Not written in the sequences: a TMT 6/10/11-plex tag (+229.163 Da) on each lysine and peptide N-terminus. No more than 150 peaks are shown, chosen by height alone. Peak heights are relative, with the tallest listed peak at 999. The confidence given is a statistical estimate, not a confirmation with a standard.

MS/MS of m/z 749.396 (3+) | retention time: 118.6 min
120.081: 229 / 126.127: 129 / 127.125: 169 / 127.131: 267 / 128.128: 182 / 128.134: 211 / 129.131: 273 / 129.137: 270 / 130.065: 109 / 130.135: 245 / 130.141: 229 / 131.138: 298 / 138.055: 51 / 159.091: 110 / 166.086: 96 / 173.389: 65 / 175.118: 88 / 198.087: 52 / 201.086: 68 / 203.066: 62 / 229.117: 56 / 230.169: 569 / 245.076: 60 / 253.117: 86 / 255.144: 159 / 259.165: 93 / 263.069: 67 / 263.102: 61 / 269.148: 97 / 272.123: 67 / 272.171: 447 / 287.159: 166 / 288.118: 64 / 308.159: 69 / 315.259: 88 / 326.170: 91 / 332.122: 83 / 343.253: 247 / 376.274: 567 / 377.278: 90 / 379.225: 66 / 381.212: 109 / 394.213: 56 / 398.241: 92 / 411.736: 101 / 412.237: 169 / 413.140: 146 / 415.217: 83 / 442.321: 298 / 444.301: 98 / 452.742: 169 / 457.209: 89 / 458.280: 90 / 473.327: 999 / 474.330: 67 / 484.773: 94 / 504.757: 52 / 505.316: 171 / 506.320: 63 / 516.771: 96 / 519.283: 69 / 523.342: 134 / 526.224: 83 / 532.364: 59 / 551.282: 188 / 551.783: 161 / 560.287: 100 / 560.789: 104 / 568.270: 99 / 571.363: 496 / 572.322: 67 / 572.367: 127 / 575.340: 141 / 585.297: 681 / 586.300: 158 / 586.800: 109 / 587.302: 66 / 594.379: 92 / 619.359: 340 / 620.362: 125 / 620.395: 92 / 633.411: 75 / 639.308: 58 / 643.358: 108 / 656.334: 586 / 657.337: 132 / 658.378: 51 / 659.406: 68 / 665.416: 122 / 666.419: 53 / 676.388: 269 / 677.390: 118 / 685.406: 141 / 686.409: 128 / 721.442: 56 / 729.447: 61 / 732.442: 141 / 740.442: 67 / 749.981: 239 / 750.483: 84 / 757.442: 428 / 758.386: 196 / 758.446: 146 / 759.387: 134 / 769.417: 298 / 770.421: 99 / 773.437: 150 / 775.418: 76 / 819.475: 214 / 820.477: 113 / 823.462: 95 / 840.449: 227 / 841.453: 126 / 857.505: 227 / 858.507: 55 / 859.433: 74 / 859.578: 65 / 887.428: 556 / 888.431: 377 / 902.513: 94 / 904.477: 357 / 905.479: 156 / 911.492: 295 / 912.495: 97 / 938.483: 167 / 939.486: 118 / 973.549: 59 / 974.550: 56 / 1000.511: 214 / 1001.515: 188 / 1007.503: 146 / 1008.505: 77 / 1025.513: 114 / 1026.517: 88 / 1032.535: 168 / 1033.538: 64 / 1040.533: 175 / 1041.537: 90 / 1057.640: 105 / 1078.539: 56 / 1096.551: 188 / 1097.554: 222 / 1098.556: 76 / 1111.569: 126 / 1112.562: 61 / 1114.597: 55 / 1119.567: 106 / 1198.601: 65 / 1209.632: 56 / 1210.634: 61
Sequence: TIMTFDSALAM[+15.9949]SLNEK, probability 98%
Formula: C92[13C]8H166N20[15N]2O31S2
Calculated mass: 2245.1740 Da
Share of listed intensity explained: 31%
Bond coverage: 13 of 15
Neutral mass: 2245.166 Da
Residues whose order the peaks leave open: T1-I2, A10-M11
Marked peaks:
ion	m/z
F immonium	120.081
reporter ion	126.127
reporter ion	127.125
reporter ion	127.131
reporter ion	128.128
reporter ion	128.134
reporter ion	129.131
reporter ion	129.137
reporter ion	130.135
reporter ion	130.141
reporter ion	131.138
whole tag	230.169
y1	376.274
y1 M+1	377.278
b2	444.301
y2	505.316
y2 M+1	506.320
b3	575.340
y3	619.359
y3 M+1	620.362
b4-H2O	658.378
b4	676.388
b4 M+1	677.390
y4	732.442
y5	819.475
y5 M+1	820.477
b5	823.462
y6-CH4SO	902.513
b6	938.483
b6 M+1	939.486
y7-CH4SO	973.549
y7-CH4SO M+1	974.550
b7-H2O	1007.503
b7-H2O M+1	1008.505
b7	1025.513
b7 M+1	1026.517
b8-H2O	1078.539
b8	1096.551
b8 M+1	1097.554
b8 M+2	1098.556
b9	1209.632
b9 M+1	1210.634

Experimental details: The analysed material came from Drosophila melanogaster. Conditions of this sample: run type: fraction series; strain: w1118; material: thorax (skeletal muscle), male; mixed conditions: age 1 week and 8 weeks; fraction: 4. The protease here was trypsin. MS/MS on Orbitrap Fusion, fragmentation by HCD.